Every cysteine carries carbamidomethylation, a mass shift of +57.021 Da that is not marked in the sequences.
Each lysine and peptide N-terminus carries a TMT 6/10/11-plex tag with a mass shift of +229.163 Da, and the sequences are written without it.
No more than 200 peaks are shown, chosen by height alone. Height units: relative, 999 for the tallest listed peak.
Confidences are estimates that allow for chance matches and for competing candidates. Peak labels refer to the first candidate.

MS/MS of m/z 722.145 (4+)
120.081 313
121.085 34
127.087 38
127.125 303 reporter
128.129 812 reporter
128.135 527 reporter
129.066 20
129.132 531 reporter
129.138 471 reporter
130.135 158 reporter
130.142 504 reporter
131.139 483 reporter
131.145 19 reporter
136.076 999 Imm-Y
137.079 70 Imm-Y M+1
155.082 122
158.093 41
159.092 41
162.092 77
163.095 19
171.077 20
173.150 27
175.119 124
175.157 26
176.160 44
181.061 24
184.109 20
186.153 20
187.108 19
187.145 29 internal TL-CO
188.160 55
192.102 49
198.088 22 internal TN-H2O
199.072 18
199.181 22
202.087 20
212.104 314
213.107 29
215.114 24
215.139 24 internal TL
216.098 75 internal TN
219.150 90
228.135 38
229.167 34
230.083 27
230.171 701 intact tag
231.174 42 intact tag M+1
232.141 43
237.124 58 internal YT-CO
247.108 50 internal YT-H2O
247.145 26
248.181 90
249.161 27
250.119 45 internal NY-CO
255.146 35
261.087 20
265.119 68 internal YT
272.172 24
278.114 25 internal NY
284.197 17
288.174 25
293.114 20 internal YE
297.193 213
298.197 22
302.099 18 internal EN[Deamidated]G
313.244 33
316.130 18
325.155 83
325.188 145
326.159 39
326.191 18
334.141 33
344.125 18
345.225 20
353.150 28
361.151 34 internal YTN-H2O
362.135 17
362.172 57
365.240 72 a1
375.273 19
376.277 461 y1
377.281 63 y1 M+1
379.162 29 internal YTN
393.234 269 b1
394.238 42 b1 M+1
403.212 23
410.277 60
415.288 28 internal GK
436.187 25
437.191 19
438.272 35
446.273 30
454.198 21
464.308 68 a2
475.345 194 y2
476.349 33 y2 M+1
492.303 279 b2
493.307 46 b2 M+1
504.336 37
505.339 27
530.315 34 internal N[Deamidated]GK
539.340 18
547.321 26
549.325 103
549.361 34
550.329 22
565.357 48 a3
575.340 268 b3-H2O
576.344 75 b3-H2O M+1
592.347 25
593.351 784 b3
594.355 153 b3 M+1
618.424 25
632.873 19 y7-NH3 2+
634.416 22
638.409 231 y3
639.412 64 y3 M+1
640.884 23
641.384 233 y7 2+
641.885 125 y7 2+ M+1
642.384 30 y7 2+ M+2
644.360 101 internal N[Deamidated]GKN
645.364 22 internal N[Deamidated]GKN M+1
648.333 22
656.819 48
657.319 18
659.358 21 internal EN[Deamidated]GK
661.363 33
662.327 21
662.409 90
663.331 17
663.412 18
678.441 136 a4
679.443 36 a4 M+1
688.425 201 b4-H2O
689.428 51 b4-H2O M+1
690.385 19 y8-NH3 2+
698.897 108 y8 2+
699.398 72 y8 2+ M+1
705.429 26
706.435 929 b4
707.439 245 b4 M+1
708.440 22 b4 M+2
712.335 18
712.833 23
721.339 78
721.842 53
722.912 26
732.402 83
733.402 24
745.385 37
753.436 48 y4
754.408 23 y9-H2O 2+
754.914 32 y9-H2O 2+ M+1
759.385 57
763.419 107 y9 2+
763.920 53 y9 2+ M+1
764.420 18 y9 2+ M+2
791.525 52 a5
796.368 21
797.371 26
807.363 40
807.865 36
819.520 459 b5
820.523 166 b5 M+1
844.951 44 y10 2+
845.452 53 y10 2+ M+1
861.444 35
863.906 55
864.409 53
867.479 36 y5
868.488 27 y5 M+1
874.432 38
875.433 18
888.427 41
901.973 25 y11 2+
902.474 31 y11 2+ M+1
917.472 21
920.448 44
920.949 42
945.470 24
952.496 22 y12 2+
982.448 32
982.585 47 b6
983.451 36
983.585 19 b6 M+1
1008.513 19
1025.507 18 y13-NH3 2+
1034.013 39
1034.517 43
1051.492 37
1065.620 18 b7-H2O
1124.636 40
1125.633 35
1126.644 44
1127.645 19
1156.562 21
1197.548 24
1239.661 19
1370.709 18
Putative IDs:
1) YVTLIYTNYEN[Deamidated]GKNDYVK [secure, 99%]
Modified residues: deamidation on N11
Calculated mass: 2884.5467 Da
Intensity explained: 72%
Bond coverage: 16 of 17
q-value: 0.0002
From protein: Glutathione S-transferase P 1 (Gstp1, P19157)
Protein's organism: Mus musculus
Neutral mass: 2884.551 Da

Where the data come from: The sample was taken from Mus musculus. Recorded for this sample: material: liver. Proteolysis was carried out with trypsin. These spectra were measured on Q Exactive HF.